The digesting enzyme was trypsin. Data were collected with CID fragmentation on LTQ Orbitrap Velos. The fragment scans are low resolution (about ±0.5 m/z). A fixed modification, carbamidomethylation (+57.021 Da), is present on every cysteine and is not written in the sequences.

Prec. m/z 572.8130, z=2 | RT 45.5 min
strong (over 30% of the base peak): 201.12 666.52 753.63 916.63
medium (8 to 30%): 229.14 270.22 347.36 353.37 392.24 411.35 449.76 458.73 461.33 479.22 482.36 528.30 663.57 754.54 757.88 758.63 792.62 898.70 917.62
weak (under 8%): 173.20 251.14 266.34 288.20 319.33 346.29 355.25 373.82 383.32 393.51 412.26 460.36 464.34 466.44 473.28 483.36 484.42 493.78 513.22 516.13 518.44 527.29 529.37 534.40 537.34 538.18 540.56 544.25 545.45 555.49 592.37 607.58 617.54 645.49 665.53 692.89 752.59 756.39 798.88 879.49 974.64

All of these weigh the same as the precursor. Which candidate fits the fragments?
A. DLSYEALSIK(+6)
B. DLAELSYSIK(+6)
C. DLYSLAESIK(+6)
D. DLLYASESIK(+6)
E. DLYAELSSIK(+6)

C, DLYSLAESIK(+6).

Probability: 99%
Annotated peaks:
266.34	y2+
353.37	y3+
482.36	y4+
666.52	y6+
753.63	y7+
916.63	y8+
458.73	y8++
229.14	b2+
392.24	b3+
479.22	b4+
592.37	b5+
663.57	b6+
792.62	b7+
879.49	b8+
464.34	y4-H2O+
898.70	y8-H2O+
461.33	b4-H2O+
645.49	b6-H2O+
974.64	b9-H2O+
201.12	a2+
483.36	y4+ M+1
754.54	y7+ M+1
917.62	y8+ M+1